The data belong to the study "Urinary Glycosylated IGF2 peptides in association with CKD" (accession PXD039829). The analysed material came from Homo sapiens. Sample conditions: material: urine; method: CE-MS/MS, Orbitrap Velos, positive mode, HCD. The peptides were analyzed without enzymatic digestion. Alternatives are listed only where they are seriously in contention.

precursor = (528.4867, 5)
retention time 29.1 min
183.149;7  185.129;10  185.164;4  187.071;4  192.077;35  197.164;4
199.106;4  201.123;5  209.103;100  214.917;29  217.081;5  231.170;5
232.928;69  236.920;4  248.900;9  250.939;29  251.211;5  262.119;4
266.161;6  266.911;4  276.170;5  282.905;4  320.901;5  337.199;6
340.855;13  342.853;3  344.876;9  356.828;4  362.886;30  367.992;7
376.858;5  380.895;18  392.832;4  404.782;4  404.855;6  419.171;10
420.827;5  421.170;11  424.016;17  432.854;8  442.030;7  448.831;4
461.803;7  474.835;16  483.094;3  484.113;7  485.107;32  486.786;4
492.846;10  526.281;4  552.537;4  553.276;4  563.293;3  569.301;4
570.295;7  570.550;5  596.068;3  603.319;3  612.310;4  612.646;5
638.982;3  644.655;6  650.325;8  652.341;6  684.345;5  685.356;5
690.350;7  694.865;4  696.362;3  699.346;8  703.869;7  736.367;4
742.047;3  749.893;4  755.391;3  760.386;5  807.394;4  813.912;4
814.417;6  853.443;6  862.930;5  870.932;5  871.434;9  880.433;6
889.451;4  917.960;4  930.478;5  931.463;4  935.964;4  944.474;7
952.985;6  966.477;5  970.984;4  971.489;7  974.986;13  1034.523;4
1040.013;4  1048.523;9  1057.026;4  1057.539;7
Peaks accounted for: y2 +VL = 231.170 | b2 +AH = 209.103 | b3 +K = 337.199 | b5 +SE = 553.276 | b6 +V = 652.341 | b12++ = 703.869 | b14+++ +LG = 526.281 | b15++ +E = 853.443 | b15+++ = 569.301 | b16++ +E = 917.960 | b16+++ = 612.310 | b17++ +N = 974.986 | b17+++ = 650.325 | b18++ +F = 1048.523 | b18+++ = 699.346 | b19+++ +K = 742.047 | b12-H2O++ = 694.865 | b17-NH3++ = 966.477 | b18-NH3++ = 1040.013 | b16+++ M+1 = 612.646
Peptide matches:
1) AHKSEVAHRFKDLGEENFKALVL: almost certain
PTMs: none | Monoisotopic mass: 2637.4027 Da | Precursor mass error: -2.1 ppm | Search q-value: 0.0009 | Protein match: Albumin (ALB, P02768) | Measured neutral mass: 2637.397 Da | Order not fixed by the main ion series: A1-H2, S4-E5, A7-D12, L13-G14, A20-L21, V22-L23